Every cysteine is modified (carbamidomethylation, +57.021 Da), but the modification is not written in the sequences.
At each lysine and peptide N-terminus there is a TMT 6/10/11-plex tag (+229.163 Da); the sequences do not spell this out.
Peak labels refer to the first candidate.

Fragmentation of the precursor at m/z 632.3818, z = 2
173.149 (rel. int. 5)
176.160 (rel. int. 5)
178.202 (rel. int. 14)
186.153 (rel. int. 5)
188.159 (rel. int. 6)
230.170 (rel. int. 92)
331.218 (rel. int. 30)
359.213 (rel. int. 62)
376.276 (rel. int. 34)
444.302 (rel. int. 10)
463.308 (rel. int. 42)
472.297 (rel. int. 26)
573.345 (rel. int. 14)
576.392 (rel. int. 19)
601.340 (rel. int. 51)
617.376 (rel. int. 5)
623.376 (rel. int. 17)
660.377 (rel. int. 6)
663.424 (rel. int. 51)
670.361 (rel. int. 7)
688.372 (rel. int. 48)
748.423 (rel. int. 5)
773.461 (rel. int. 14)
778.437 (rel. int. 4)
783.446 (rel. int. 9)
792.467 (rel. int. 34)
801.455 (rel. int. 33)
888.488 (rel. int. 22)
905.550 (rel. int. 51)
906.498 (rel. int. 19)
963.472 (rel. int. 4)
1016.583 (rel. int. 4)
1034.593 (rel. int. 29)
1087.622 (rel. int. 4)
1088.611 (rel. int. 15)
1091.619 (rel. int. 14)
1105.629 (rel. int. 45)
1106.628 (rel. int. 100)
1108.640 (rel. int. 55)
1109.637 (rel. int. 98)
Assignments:
376.276  y1
463.308  y2
576.392  y3
663.424  y4
792.467  y5
905.550  y6
359.213  b1
472.297  b2
601.340  b3
688.372  b4
801.455  b5
888.488  b6
670.361  b4-18
783.446  b5-18
331.218  a1
444.302  a2
573.345  a3
660.377  a4
773.461  a5
623.376  precursor-18^2
230.170  whole tag
Leading candidate: ELESLSK 0.99
PTMs: only the fixed ones
Theoretical neutral mass: 1262.7488 Da
Precursor error: +0.2 ppm
Explained intensity: 61%
Bond coverage: 6 of 6
Source protein: Ubiquitin/ISG15-conjugating enzyme E2 L6 (Ube2l6, Q9QZU9)
Species: Mus musculus
Observed mass: 1262.749 Da
Residues the ladder does not order: none

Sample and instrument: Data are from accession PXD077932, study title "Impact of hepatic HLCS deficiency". Sample origin: Mus musculus. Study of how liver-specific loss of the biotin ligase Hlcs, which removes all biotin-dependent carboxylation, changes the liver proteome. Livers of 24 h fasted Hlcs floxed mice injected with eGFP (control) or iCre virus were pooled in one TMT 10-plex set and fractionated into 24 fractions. Conditions of this sample: run type: fraction series; material: liver; genotype: Hlcs floxed; time: 24 h fasted; tmt mix: eGFP-injected control and iCre-injected Hlcs liver knockout; fraction: 1. Cleavage enzyme: trypsin. The instrument in this experiment was Orbitrap Fusion Lumos; ions were fragmented by HCD.